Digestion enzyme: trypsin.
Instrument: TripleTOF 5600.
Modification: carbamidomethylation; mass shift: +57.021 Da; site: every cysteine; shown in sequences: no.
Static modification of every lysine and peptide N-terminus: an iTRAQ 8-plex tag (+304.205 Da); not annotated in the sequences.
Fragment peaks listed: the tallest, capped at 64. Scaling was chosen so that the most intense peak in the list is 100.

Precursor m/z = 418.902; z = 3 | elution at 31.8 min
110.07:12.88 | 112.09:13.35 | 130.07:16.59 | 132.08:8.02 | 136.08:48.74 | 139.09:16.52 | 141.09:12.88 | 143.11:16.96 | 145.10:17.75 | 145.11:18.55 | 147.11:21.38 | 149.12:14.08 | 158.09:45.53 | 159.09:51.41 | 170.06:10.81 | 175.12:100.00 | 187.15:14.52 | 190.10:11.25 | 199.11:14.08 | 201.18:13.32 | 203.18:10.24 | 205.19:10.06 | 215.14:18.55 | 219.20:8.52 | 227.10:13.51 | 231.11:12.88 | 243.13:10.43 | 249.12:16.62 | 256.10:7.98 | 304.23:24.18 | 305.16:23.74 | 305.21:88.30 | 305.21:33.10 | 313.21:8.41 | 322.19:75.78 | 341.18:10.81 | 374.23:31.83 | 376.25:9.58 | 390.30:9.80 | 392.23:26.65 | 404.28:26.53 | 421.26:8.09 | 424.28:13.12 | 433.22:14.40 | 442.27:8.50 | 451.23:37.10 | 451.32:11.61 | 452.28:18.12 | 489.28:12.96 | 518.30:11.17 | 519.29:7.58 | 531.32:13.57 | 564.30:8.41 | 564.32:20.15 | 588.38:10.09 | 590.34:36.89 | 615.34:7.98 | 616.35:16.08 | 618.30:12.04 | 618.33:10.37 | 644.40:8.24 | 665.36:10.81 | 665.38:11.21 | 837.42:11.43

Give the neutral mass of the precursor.
With 1.00728 as the proton mass, (m/z − 1.00728) × 3 = 1253.684 Da.

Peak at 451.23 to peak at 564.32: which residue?
The spacing of 113.09 matches leucine or isoleucine (L/I), whose residue mass is 113.08.

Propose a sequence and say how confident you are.
IGDTIEFR
Posterior probability: 99%

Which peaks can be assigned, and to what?
112.09: R-NH3 immonium, 158.09: y1-NH3, 175.12: y1, 305.16: y2-NH3, 305.21: tag ion, 322.19: y2, 390.30: a1, 433.22: y3-H2O, 451.23: y3, 564.32: y4, 590.34: b3, 665.36: y5, 837.42: y7

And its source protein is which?
NADH-cytochrome b5 reductase (CYB5R3, A0A1W7GKK0), residues 113 to 120 (other genes whose proteins hold it: 1).

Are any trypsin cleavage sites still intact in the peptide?
None were missed.

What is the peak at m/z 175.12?
m/z: 175.12 | Ion: y1 | Description: the last residue (R), charge 1+

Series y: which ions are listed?
y1, y2, y3, y4, y5 and y7.